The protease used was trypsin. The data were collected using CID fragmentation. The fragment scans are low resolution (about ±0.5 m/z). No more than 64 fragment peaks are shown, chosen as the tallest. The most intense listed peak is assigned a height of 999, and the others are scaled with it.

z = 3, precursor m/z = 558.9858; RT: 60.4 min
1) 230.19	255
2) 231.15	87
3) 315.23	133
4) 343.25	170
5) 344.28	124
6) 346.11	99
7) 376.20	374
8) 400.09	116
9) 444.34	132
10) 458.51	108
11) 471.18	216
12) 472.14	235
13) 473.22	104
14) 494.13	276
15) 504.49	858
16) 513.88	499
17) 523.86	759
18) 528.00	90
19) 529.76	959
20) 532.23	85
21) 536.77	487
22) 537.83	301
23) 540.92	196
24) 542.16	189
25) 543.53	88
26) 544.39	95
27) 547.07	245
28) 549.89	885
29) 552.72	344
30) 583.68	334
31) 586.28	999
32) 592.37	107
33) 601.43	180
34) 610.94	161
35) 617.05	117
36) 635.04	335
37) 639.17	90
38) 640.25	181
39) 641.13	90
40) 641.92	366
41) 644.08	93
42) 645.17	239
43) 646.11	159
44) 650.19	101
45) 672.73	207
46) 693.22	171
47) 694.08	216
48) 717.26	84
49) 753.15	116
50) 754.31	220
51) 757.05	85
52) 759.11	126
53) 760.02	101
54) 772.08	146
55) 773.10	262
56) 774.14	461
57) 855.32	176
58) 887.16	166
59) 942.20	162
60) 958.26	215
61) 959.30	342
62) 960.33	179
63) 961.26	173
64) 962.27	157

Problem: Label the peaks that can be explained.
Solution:
* 376.20 = y_1
* 504.49 = y_2
* 529.76 = b_8++
* 586.28 = b_9++
* 532.23 = a_3
* 494.13 = y_7++ or b_7++

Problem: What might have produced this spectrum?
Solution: (tmt)-NSEEQVAALQK(tmt) - 0.98

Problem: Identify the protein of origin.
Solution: Golgin subfamily A member 4 (Golga4, Q91VW5), residues 493 to 503.

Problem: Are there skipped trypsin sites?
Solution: None present.